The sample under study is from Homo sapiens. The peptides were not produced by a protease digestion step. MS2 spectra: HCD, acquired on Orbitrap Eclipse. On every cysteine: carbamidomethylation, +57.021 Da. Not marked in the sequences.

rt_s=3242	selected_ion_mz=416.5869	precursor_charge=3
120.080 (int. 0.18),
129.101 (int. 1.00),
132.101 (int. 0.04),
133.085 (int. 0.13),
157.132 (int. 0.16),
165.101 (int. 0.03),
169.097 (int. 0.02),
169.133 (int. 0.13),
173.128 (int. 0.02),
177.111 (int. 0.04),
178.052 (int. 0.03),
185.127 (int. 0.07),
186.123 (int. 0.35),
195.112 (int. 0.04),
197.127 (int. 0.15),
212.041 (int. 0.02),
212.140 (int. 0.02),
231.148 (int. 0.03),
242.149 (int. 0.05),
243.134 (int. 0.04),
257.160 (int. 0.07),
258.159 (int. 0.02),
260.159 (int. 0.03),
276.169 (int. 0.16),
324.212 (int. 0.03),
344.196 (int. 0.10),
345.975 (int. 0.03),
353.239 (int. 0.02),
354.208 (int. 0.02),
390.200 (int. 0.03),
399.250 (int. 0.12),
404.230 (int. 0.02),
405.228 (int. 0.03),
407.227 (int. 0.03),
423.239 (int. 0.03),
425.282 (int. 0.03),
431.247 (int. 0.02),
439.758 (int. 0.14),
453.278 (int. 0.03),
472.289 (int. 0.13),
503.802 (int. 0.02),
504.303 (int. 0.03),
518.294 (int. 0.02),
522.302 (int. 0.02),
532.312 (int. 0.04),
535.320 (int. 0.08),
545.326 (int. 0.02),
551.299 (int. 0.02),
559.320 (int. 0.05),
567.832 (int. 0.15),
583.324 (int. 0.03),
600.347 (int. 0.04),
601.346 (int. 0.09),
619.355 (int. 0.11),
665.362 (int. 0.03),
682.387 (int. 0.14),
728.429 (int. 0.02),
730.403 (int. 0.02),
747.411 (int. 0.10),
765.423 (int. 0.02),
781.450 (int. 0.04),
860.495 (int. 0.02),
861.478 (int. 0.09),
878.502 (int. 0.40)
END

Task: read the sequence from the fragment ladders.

With a charge of 3+, the precursor at m/z 416.5869 amounts to 1246.739 Da as a neutral molecule.

The y-ion series, read from the C-terminus, with a start of 19.018 (water plus a proton):
y1 132.101: +113.083 = L/I
y2 260.159: +128.058 = Q
y3 407.227: +147.068 = F
y4 535.320: +128.093 = K
y5 682.387: +147.067 = F
y6 781.450: +99.063 = V
y7 878.502: +97.052 = P
Last y ion to MH+: 369.24 = a gap, left open

b ladder as read from the N-terminus, with a proton (1.007) as the base:
b2 185.127: +184.120 = perhaps A + L/I (order unknown)
b3 242.149: +57.022 = G

Given the precursor mass, the b ion at 242.149 and the y ion at 878.502 break bonds that are 128.10 apart: K

Combined: [184.120]GKPVFKFQL. These steps give only the mass of each gap. Mass does not tell L from I, so L stands for either.

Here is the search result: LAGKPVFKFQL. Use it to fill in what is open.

184.120 Da is LA, whose residues add up to 184.121.
Its calculated mass is 1246.744 Da, and the precursor gives 1246.739.

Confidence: high
Peak labels:
120.08  immonium F
132.10  y1
157.13  a2
177.11  b4-NH3++
185.13  b2
242.15  b3
243.13  y2-NH3
257.16  int. AGK
260.16  y2
344.20  int. PVF
354.21  int. AGKP
390.20  y3-NH3
407.23  y3
423.24  int. FKF
431.25  y7-NH3++
439.76  y7++
472.29  int. KPVF
503.80  y8++
518.29  y4-NH3
522.30  int. VFKF
532.31  y9++
535.32  y4
559.32  y10-NH3++
567.83  y10++
619.36  int. PVFKF
665.36  y5-NH3
682.39  y5
747.41  int. PVFKFQ
781.45  y6
861.48  y7-NH3
878.50  y7